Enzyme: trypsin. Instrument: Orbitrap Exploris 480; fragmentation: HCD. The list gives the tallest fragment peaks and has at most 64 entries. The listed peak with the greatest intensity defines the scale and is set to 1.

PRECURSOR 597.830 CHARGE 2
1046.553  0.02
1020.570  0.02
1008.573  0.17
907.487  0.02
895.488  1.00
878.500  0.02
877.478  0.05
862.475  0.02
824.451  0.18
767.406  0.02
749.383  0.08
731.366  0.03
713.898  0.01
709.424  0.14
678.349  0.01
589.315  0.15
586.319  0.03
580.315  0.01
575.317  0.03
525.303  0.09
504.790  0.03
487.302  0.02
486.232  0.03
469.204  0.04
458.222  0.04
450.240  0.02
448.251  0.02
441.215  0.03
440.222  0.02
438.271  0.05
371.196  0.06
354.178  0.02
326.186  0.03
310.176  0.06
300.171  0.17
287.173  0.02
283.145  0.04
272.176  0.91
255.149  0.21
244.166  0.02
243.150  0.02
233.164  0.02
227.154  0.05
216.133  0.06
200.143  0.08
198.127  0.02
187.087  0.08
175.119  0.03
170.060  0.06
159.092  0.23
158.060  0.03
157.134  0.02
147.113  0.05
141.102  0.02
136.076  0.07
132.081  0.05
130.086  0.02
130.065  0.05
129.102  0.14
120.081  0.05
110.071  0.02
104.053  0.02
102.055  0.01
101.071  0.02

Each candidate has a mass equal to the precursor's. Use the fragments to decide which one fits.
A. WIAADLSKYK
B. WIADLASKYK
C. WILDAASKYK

B, sequence WIADLASKYK.

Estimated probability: 99%
Annotated peaks: y(8) = 895.488, a(2) = 272.176, Imm-W = 159.092, y(7) = 824.451, b(2) = 300.171, y(9) = 1008.573, precursor-17^2+ = 589.315, y(1)-18 = 129.102, y(6) = 709.424, y(4) = 525.303, Imm-Y = 136.076, int SK = 216.133, y(2) = 310.176, y(1) = 147.113, y(3) = 438.271, y(8)-18 = 877.478, b(4) = 486.232, y(9)^2+ = 504.790, y(1)-17 = 130.086, int ASK = 287.173, y(8)^2+ = 448.251